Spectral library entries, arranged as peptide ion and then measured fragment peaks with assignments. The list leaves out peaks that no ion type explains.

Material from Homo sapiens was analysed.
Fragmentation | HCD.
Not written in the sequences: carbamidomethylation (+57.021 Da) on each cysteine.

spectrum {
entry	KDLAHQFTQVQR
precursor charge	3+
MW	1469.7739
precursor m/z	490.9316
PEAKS
110.071:100 [Imm-H]
120.081:30 [Imm-F]
175.118:29 [y1]
201.123:12 [int(DL-28)]
209.104:11 [int(AH)]
227.102:6 [b2-17]
229.118:8 [int(DL)]
266.124:10 [int(HQ)]
283.159:16 [b5^2+]
286.150:6 [y2-17]
303.177:12 [y2]
322.186:6 [int(LAH)]
338.673:17 [b6-17^2+]
347.189:11 [b6^2+]
402.246:18 [y3]
428.253:5 [b4]
437.215:10 [int(DLAH)]
444.737:10 [y7-18^2+]
513.275:7 [y4-17]
513.760:8 [y8-17^2+]
522.270:17 [y8^2+]
530.305:19 [y4]
548.282:7 [b5-17]
565.315:20 [b5]
614.328:6 [y10^2+]
631.351:41 [y5]
663.332:15 [y11-17^2+]
671.849:15 [y11^2+]
778.418:41 [y6]
889.457:8 [y7-17]
906.478:26 [y7]
1043.537:6 [y8]
}
Probability: 99%